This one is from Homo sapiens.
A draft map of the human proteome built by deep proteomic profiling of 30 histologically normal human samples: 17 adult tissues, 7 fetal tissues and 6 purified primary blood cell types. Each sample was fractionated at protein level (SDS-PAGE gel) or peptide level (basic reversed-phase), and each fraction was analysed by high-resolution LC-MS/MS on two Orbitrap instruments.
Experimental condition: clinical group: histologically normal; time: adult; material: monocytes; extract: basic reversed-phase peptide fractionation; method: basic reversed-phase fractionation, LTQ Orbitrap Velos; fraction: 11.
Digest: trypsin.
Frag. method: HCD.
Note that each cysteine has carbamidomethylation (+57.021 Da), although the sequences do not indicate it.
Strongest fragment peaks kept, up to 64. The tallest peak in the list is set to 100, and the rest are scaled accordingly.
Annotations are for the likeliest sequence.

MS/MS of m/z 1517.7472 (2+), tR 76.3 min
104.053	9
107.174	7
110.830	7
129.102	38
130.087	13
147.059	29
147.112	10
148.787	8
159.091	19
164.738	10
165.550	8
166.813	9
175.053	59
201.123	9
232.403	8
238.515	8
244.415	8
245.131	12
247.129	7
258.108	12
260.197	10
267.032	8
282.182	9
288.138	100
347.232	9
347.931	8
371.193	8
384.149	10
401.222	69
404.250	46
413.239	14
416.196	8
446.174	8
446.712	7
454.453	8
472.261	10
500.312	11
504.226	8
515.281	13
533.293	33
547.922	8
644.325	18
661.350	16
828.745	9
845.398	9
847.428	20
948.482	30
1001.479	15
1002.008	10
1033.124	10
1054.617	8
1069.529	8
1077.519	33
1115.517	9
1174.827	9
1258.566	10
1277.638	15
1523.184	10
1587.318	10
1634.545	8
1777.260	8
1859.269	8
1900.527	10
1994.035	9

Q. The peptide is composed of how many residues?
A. Length: 26 residues.

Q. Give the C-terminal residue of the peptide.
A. K, lysine.

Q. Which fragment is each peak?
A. {"104.053": "Imm-M", "129.102": "y_1-18", "130.087": "y_1-17", "147.059": "a_1", "147.112": "y_1", "159.091": "Imm-W", "175.053": "b_1", "201.123": "int VT", "258.108": "int QE", "260.197": "y_2", "288.138": "b_2", "347.232": "y_3", "401.222": "b_3", "404.250": "y_4", "413.239": "int LLAD", "416.196": "int TWQ", "472.261": "b_4", "515.281": "y_5-18", "533.293": "y_5", "644.325": "y_6-17", "661.350": "y_6", "847.428": "y_7", "948.482": "y_8", "1077.519": "y_9", "1277.638": "y_11"}

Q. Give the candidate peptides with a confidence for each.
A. {"[Carbamyl]-MLLADQGQSWKEEVVTVETWQEGSLK": "99%"}

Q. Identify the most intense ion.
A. The peak at m/z 288.138 is the ion b_2, which here means the first 2 residues (ML), charge 1+.

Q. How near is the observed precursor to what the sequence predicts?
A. Calc. m/z 1517.7450, error +1.5 ppm.

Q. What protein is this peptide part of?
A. Glutathione S-transferase P (GSTP1, P09211), residues 20 to 45.

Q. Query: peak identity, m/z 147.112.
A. Peak m/z 147.112 -> y_1: the last residue (K), charge 1+.